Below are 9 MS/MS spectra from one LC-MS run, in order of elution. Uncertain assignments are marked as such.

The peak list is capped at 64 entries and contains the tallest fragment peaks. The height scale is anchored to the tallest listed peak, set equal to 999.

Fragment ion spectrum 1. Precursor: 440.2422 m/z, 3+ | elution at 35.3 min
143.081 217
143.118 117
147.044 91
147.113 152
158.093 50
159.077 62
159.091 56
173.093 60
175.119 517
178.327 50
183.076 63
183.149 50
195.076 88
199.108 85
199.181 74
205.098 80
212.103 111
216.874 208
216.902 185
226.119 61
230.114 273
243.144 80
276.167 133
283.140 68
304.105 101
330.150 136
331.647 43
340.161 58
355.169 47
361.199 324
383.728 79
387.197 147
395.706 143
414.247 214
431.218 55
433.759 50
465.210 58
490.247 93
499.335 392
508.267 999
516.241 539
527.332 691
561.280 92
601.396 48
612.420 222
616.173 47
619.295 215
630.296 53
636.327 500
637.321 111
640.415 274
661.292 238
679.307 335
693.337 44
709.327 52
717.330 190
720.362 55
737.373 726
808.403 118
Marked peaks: y1 +R (175.119); y2 +T (276.167); y3 +E(-18.01) (387.197); y4 +E (516.241); y5 +Y (679.307); y5(2+) (340.161); b4 (414.247); b5 +L (527.332); b6 +I (640.415); y1-NH3 (158.093); y5-H2O (661.292); y5-NH3(2+) (331.647); a5 (499.335); a6 (612.420)
Candidate peptides:
1) RISGLIYEE(-18.01)TR [possible, 55%]
2) RISGLIYE(-18.01)ETR [unlikely, 25%]
3) RISGLIYEET(-18.01)R [unlikely, 5%]
Measured neutral mass: 1317.705 Da

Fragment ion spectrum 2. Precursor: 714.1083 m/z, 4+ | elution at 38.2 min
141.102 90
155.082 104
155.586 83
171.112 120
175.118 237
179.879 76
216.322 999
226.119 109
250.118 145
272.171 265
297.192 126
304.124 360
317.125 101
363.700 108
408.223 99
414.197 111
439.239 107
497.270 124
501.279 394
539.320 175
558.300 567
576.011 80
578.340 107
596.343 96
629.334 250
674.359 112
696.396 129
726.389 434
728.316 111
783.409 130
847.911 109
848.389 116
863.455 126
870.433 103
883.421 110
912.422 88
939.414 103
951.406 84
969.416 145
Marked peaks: y1 +R (175.118); y5 (501.279); y6 +G (558.300); y7 +A (629.334); y8 +P (726.389); y8(2+) (363.700); y9 +G (783.409); y10 +S (870.433); y19(2+) (847.911); y20(2+) +A (883.421); b2 +GL (171.112); b6 (539.320); b7 +G (596.343); b10 +PP(+15.99)G (863.455); b5-H2O (408.223); b7-H2O (578.340); internal-GP (155.082); internal-GPA (226.119); internal-P(+15.99)GDK (414.197)
Candidate peptides:
1) GLTGPIGPP(+15.99)GPAGAP(+15.99)GDKGEAGPSGPAGPTGAR [unlikely, 35%]
Measured neutral mass: 2852.404 Da

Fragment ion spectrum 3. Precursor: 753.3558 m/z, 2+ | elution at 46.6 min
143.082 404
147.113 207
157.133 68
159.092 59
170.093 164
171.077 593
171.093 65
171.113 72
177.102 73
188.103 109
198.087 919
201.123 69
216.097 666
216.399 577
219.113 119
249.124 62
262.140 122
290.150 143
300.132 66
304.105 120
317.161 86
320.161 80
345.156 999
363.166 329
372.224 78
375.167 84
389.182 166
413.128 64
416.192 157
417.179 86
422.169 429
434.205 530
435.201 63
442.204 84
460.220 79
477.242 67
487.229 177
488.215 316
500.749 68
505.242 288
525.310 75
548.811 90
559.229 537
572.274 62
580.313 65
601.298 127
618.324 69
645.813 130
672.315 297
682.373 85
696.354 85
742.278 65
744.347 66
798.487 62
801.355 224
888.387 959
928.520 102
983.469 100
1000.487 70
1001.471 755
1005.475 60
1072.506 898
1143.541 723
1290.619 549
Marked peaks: y1 +K (147.113); y2 +D (262.140); y3 +C(+57.02) (422.169); y4 +H (559.229); y5 +L (672.315); y6 +E (801.355); y7 +S (888.387); y8 +L (1001.471); y9 +A (1072.506); y10 +A (1143.541); y10(2+) (572.274); y11 +F (1290.619); y11(2+) (645.813); b2 +(+57.02)-GT (216.097); b3 +F (363.166); b4 +A (434.205); b5 +A (505.242); b6 +L (618.324); y8-H2O (983.469); b2-H2O (198.087); b3-H2O (345.156); b4-H2O (416.192); b5-H2O (487.229); a2 (188.103); a5 (477.242); parent-H2O(2+) (744.347); internal-AA (143.082); internal-LS (201.123); internal-FA (219.113); internal-TF (249.124); internal-FAA (290.150); internal-TFA (320.161)
Candidate peptides:
1) (+57.02)-GTFAALSELHC(+57.02)DK [unlikely, 30%]
Measured neutral mass: 1504.697 Da

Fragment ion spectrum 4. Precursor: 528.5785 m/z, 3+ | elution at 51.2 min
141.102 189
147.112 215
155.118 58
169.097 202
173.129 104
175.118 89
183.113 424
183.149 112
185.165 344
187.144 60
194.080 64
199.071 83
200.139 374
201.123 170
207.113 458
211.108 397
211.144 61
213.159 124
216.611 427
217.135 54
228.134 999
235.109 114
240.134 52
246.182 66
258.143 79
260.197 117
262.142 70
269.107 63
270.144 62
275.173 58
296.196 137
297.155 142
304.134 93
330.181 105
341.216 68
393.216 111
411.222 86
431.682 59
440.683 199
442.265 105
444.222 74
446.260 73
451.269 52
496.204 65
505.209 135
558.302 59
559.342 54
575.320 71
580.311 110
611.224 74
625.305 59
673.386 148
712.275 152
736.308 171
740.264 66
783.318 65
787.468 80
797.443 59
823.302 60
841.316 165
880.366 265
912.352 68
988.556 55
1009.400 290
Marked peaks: y1 +K (147.112); y2 +Q (275.173); y4 +GC(+305.07) (740.264); y5 +T (841.316); y6 +A (912.352); y7 +P (1009.400); y7(2+) (505.209); b2 +LN (228.134); b3 +I (341.216); b5 +SF (575.320); y2-NH3 (258.143); y5-H2O (823.302); y7-H2O(2+) (496.204); b2-NH3 (211.108); b4-NH3 (411.222); b5-NH3 (558.302); a2 (200.139); internal-PAT (270.144)
Candidate peptides:
1) LNISFPATGC(+305.07)QK [probable, 90%]
Modifications: glutathionylation on C10 | Formula: C66H106N18O23S2 | Calculated monoisotopic mass: 1582.7120 Da | Intensity explained: 36% | Measured neutral mass: 1582.714 Da | Order not fixed by the main ion series: L1-N2, S4-F5, G9-C10

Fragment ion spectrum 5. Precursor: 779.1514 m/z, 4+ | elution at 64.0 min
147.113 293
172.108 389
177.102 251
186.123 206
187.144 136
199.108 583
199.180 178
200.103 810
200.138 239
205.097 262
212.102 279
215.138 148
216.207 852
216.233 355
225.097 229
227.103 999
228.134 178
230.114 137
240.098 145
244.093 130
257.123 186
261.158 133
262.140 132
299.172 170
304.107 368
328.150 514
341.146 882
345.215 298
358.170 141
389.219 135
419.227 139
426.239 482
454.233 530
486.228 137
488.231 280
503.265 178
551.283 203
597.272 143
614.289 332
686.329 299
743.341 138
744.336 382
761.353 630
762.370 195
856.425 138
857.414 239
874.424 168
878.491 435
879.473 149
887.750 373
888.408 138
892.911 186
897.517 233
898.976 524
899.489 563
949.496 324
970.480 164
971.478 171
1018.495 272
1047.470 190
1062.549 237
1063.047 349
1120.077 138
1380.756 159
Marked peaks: y1 +K (147.113); y7 (878.491); y12 (1380.756); y16(2+) (898.976); y17(2+) +T (949.496); y19(2+) +PE (1062.549); b2 +QQ (257.123); b4 +QT (486.228); b5 +Q (614.289); b6 +F (761.353); b2-NH3 (240.098); b6-H2O (743.341); b6-NH3 (744.336); b7-H2O (856.425); b7-NH3 (857.414); b8-H2O (970.480); internal-ANL (299.172); internal-PET (328.150); internal-NPE (341.146); internal-QQT (358.170); internal-QFI (389.219); b8-H2O iso1 (971.478); y19(2+) iso1 (1063.047)
Candidate peptides:
1) QQQTQFINPETPGYVGFANLPNQVHRK picked at isotope +2 [probable, 90%]
Modifications: none | Formula: C139H211N41O41 | Calculated monoisotopic mass: 3110.5686 Da | Intensity explained: 36% | Taxon: Bos taurus | Measured neutral mass: 3112.576 Da (M+2 peak) | Order not fixed by the main ion series: Q3-T4, I7-N8, P9-E10, P12-V15, G16-L20, P21-R26

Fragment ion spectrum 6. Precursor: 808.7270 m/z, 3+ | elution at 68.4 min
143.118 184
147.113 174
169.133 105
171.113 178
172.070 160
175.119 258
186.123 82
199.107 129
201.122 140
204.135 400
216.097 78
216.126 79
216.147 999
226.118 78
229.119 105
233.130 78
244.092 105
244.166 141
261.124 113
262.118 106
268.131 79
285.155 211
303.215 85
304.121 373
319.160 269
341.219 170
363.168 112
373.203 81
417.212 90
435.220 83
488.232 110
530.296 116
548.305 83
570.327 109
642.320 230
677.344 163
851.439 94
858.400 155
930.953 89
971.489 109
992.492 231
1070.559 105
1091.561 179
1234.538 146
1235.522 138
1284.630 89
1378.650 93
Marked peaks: y1 +K (147.113); y2 +G (204.135); y3 +N(+0.98) (319.160); y8(2+) (488.232); y11 +GSD (1234.538); y17(2+) (930.953); b5 (677.344); b8 +PFA (992.492); b9 +V (1091.561); b15(2+) (858.400); y2-H2O (186.123)
Candidate peptides:
1) FREMIPFAVVGSDHEYQVN(+0.98)GK [confident, 99%]
Modifications: deamidation on N19 | Formula: C109H162N28O33S | Calculated monoisotopic mass: 2423.1580 Da | Intensity explained: 27% | Taxon: Bos taurus | Measured neutral mass: 2423.159 Da | Order not fixed by the main ion series: F1-M4, P6-A8, G11-D13, H14-E15, Y16-V18

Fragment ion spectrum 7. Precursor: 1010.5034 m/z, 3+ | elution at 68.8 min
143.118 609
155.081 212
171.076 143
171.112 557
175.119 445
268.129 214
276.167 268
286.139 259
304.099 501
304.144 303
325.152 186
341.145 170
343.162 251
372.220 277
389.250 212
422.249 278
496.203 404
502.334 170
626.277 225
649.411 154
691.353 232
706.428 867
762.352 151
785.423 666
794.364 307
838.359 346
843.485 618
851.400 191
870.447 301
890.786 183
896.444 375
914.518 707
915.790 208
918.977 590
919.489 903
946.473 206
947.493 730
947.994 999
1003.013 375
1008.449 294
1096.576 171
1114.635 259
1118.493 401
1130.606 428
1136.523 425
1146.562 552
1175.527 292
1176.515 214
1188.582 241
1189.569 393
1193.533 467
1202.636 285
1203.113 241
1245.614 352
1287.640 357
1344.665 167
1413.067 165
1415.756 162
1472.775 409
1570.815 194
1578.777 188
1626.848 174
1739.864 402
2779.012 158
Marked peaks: y1 +R (175.119); y2 +T (276.167); y3 +I (389.250); y4 +L (502.334); y5 +F (649.411); y6 +G (706.428); y7 +H (843.485); y7(2+) (422.249); y8 +A (914.518); y10 +SI (1114.635); y14 (1472.775); y15(2+) +P (785.423); y16 +G (1626.848); y17(2+) +P(+15.99) (870.447); y18(2+) +P (918.977); y19(2+) +G (947.493); y22(2+) +GLQ (1096.576); y24(2+) +PD (1202.636); y26(2+) +P(+15.99)G (1287.640); b2 +GL (171.112); b3 +D (286.139); b4 +G (343.162); b7 +P(+15.99)P(+15.99)G (626.277); b9 +PD (838.359); b11 +GL (1008.449); b12 +Q (1136.523); b13 +G (1193.533); y3-NH3 (372.220); y20-NH3(2+) (1003.013); b3-H2O (268.129); b4-H2O (325.152); b12-H2O (1118.493); b13-H2O (1175.527); b13-NH3 (1176.515); a2 (143.118); internal-GP (155.081); internal-GP(+15.99) (171.076); internal-GP(+15.99)P(+15.99)G (341.145); internal-P(+15.99)P(+15.99)GPD (496.203); y19(2+) iso1 (947.994)
Candidate peptides:
1) GLDGP(+15.99)P(+15.99)GPDGLQGPP(+15.99)GPP(+15.99)GTSSIAHGFLITR [likely, 70%]
Measured neutral mass: 3028.488 Da

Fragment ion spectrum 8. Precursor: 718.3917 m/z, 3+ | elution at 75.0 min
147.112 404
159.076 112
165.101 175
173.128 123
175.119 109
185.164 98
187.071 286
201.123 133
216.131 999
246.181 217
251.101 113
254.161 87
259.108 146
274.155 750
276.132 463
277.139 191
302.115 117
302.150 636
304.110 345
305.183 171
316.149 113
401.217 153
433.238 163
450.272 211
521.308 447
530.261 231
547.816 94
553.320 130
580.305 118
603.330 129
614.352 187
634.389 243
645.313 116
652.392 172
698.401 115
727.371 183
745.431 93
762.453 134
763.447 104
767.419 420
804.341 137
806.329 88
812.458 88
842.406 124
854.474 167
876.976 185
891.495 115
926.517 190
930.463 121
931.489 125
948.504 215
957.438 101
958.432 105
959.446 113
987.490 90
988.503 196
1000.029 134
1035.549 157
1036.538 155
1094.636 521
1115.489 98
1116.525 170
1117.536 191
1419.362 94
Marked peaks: y1 +K (147.112); y6 (614.352); y11 (1094.636); y11(2+) (547.816); y14(2+) +TSL (698.401); y16(2+) +LD (812.458); y17(2+) +E (876.976); y18(2+) +V (926.517); b2 +(+57.02)-PF (302.150); b3 +V (401.217); b4 +E (530.261); a2 (274.155)
Candidate peptides:
1) (+57.02)-PFVELDTSLPAGRVPAGLEK [unlikely, 35%]
Measured neutral mass: 2152.153 Da

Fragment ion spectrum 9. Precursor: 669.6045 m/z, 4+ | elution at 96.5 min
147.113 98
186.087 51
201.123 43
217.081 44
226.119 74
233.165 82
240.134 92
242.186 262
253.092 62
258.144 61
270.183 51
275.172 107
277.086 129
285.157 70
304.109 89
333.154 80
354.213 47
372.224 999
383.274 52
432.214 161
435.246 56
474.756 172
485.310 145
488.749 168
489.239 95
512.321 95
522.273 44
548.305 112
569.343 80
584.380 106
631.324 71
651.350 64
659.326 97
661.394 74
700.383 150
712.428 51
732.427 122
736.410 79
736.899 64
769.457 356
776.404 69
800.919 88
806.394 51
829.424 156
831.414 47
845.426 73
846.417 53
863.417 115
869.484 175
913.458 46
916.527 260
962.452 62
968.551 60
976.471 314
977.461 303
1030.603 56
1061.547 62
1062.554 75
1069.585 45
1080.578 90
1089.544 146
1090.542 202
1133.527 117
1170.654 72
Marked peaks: y1 +K (147.113); y2 +Q (275.172); y5 +TAT (548.305); y6 +I (661.394); y7 +A (732.427); y8 +H (869.484); y8(2+) (435.246); y9 +V (968.551); y10 +T (1069.585); y11 +T (1170.654); y12(2+) +M (651.350); y14(2+) +GL (736.410); y15(2+) +E (800.919); b2 +(+57.02)-VI (270.183); b4 +HD (522.273); b5 +H (659.326); b6 +F (806.394); b7 +G (863.417); b7(2+) (432.214); b8(2+) +I (488.749); b11(2+) +VEG (631.324); y2-NH3 (258.144); b15-H2O(2+) (845.426); a2 (242.186)
Candidate peptides:
1) (+57.02)-VIHDHFGIVEGLMTTVHAITATQK [likely, 70%]
Measured neutral mass: 2674.389 Da

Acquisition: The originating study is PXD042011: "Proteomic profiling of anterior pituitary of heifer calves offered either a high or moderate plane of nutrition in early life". Organism of origin: Bos taurus. Sample conditions: material: anterior pituitary; treatment: high plane of nutrition; time: 21 weeks of age. The peptides result from digestion with trypsin. MS instrument: Q Exactive HF | fragmentation: HCD.